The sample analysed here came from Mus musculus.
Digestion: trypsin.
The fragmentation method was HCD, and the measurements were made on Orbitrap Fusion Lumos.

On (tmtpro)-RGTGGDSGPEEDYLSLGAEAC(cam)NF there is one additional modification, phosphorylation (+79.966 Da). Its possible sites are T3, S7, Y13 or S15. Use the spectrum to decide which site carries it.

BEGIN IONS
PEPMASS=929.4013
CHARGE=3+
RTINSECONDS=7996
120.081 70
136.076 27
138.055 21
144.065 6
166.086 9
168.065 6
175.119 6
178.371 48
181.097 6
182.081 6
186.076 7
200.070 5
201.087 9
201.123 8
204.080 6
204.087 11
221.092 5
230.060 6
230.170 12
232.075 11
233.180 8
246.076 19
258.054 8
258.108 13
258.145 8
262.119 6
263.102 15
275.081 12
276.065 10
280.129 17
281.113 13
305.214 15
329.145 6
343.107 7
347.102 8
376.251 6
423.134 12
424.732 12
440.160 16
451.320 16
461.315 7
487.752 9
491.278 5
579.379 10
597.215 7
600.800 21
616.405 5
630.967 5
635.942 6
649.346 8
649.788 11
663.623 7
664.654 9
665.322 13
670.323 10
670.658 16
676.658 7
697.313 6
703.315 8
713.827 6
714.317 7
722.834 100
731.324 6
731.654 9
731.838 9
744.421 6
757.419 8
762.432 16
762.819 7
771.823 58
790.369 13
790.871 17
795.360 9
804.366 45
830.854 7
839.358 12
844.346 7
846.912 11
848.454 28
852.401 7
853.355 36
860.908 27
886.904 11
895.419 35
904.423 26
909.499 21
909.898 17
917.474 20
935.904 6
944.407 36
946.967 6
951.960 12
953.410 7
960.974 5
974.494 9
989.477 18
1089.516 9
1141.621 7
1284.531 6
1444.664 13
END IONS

(tmtpro)-RGTGGDS(ph)GPEEDYLSLGAEAC(cam)NF, modified at S7. Looking at b6²⁺ at 424.732 and b6 at 848.454, the match is with S7, not with T3. Checked against b10²⁺ at 649.788 and b12²⁺ at 771.823: S7 fits, no fit for Y13. The observation of b12²⁺ at 771.823, b13²⁺ at 853.355 and b14²⁺ at 909.898 is consistent with S7 and inconsistent with S15.

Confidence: 99%
Annotation: imm. F = 120.081 | imm. Y = 136.076 | y1 = 166.086 | internal AE = 201.087 | internal LS = 201.123 | internal AC(cam)-CO = 204.080 | internal AC(cam) = 232.075 | internal GAE = 258.108 | internal SLG = 258.145 | y2-H2O = 262.119 | y2-NH3 = 263.102 | internal C(cam)N = 275.081 | y2 = 280.129 | cleaved tag = 305.214 | internal GAEA = 329.145 | y3-NH3 = 423.134 | b6²⁺ = 424.732 | y3 = 440.160 | b1 = 461.315 | b8-H3PO4²⁺ = 487.752 | b10-H3PO4²⁺ = 600.800 | b10²⁺ = 649.788 | b11-H3PO4²⁺ = 665.322 | b12-H3PO4²⁺ = 722.834 | b12-H2O²⁺ = 762.819 | b12²⁺ = 771.823 | b13-H3PO4²⁺ = 804.366 | b13-H2O²⁺ = 844.346 | b6 = 848.454 | b13²⁺ = 853.355 | b14-H3PO4²⁺ = 860.908 | b15-H3PO4²⁺ = 904.423 | b14²⁺ = 909.898 | b7-H3PO4 = 917.474 | b15-H2O²⁺ = 944.407 | b15²⁺ = 953.410 | b16-H3PO4²⁺ = 960.974 | b8-H3PO4 = 974.494 | b17-H3PO4²⁺ = 989.477 | b19-H3PO4²⁺ = 1089.516 | b12-H3PO4 = 1444.664